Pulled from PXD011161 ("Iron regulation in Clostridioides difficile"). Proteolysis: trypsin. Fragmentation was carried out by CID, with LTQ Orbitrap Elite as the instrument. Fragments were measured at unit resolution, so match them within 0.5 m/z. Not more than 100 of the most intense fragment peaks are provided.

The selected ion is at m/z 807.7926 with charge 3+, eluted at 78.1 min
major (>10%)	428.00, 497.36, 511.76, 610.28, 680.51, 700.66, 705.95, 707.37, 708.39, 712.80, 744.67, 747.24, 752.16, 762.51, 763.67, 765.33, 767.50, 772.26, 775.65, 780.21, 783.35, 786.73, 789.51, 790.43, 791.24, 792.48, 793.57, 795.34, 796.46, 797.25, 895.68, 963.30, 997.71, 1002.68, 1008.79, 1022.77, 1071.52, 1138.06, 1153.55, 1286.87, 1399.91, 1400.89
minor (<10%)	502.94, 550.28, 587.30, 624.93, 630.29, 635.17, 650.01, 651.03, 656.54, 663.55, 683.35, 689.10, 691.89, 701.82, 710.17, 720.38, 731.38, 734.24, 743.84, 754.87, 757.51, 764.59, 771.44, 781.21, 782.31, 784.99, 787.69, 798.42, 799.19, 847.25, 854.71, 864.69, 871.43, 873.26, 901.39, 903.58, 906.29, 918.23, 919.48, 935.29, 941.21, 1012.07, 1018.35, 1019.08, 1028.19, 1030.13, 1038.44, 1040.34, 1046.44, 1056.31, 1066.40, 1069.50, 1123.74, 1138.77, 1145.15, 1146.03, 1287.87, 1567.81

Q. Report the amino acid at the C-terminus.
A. The residue is lysine (K).

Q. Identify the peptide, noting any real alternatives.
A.
1. GVQLVIDAVLDYLPAPTDIPAIK - 0.99

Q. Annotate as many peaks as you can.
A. {"1022.77": "y10", "700.66": "b13^2+", "796.46": "b8", "1399.91": "b13", "1286.87": "b12", "997.71": "b19^2+", "963.30": "y18^2+", "428.00": "y8^2+", "1008.79": "b10", "497.36": "b5", "895.68": "b9", "1400.89": "b13 13C", "775.65": "b15-H2O^2+", "1567.81": "b15", "1123.74": "b11", "1287.87": "b12 13C", "854.71": "y8", "656.54": "y6", "650.01": "y12^2+", "635.17": "b12-H2O^2+", "1046.44": "b20^2+", "757.51": "y7", "941.21": "b18^2+", "1069.50": "y20^2+"}